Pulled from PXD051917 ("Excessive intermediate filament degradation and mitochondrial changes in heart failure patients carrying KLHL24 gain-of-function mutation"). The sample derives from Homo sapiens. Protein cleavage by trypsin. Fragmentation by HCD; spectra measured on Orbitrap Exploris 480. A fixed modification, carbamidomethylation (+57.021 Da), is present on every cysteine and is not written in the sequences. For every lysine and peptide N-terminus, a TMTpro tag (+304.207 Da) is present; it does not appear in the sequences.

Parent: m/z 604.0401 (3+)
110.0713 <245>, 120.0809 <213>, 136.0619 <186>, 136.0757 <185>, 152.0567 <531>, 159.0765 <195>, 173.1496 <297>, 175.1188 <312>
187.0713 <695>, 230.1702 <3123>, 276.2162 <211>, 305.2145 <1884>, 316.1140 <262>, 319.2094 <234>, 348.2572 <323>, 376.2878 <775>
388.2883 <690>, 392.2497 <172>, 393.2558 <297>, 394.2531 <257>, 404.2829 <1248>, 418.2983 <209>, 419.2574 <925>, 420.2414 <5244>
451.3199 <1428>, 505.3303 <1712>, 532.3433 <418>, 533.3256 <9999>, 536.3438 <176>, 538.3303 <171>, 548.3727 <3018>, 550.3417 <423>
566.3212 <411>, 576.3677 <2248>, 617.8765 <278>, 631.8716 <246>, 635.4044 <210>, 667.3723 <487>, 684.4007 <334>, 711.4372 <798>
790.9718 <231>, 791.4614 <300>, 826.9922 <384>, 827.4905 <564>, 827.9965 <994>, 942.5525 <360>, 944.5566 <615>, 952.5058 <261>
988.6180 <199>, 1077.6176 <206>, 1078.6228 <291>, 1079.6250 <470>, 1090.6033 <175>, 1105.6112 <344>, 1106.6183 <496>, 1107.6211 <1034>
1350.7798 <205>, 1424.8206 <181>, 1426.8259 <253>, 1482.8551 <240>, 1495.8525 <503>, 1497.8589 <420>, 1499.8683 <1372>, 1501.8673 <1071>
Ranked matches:
#1 NFTKYPK	0.99
Modified residues: only the fixed ones; Chemical formula: C67[13C]21H139N13[15N]6O20; Precursor error: +0.8 ppm; Share of listed intensity explained: 20%; Bond coverage: 6 of 6; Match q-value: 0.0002; Species: Homo sapiens
Assignments: y2 = 548.3727, tag ion = 305.2145, y1 = 451.3199, b1 = 419.2574, y3 = 711.4372, b3 = 667.3723, b4(2+) = 550.3417, b2 = 566.3212, b5(2+) = 631.8716, imm(F) = 120.0809, imm(Y) = 136.0757, a2 = 538.3303